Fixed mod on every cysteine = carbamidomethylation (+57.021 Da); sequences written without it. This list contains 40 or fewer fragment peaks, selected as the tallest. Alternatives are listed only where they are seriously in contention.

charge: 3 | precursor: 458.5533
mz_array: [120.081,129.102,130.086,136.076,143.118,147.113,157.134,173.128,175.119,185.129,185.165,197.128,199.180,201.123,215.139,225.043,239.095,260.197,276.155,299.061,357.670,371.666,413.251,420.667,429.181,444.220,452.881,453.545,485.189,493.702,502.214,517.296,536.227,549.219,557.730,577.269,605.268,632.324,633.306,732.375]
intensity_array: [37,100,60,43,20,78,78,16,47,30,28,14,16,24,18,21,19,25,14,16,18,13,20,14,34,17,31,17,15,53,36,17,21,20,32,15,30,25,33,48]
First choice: (+43.01)-FREEHDEQIK
Posterior probability: 0.70
Measured neutral mass: 1372.638 Da
Marked peaks: 147.113 y1, 260.197 y2, 517.296 y4, 632.324 y5, 605.268 b4, 371.666 b5 2+, 429.181 b6 2+, 493.702 b7 2+, 557.730 b8 2+, 129.102 y1-H2O, 130.086 y1-NH3, 420.667 b6-NH3 2+, 485.189 b7-NH3 2+, 549.219 b8-NH3 2+, 577.269 a4, 452.881 p-NH3 3+, 120.081 imm. F

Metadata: Sample conditions: organism: human gut microbiota; material: fecal microbes (stool). Proteins were subjected to digestion with trypsin. Acquisition details: instrument Orbitrap Fusion, fragmentation HCD.